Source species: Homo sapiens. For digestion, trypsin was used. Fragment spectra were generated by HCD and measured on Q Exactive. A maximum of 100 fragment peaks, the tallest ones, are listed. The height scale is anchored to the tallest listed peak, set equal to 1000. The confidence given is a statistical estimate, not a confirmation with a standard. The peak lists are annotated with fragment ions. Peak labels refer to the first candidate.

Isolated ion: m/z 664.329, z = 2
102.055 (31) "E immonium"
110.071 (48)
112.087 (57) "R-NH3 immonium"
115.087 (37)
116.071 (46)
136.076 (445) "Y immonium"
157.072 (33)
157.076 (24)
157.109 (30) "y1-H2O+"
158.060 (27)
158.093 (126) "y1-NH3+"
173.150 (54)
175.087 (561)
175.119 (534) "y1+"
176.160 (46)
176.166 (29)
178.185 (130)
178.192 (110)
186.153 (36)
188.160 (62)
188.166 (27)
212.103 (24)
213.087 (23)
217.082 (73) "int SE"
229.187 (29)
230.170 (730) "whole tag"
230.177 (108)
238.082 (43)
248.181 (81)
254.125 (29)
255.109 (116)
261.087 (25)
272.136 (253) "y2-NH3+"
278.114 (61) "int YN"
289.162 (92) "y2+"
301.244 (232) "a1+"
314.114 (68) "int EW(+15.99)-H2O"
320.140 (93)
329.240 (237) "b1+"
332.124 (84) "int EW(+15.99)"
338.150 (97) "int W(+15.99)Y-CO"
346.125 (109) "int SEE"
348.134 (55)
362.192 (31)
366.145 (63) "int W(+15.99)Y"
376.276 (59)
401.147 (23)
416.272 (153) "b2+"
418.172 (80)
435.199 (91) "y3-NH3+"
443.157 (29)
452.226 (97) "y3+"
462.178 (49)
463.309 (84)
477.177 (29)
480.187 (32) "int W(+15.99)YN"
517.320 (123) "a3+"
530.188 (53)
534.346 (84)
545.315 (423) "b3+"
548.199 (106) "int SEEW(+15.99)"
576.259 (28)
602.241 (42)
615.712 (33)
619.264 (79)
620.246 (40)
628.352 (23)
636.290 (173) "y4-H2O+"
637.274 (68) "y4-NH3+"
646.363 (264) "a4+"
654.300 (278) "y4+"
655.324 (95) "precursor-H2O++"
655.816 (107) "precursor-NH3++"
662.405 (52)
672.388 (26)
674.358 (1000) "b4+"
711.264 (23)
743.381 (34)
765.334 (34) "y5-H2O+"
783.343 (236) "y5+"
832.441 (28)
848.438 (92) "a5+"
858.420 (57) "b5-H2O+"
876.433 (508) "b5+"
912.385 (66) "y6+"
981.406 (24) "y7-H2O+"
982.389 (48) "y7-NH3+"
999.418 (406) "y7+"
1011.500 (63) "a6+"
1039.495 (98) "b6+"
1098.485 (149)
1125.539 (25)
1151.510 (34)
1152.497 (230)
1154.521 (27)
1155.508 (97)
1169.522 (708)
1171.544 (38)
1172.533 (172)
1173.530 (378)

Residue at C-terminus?
The residue is arginine (R).

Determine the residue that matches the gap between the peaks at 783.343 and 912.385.
The gap equals 129.042 and corresponds to glutamate (E), which has a residue mass of 129.043.

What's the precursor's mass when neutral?
1326.643 Da, the result of (m/z minus 1.00728) times 2.

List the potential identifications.
(+229.16)-VSEEW(+15.99)YNR (strong, 90%)

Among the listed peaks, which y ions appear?
y1, y2, y3, y4, y5, y6 and y7.

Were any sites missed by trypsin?
Missed cleavages: none.

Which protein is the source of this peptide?
Collagen alpha-1(XIV) chain (COL14A1, Q05707), residues 837 to 844.

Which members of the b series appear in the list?
b1, b2, b3, b4, b5 and b6.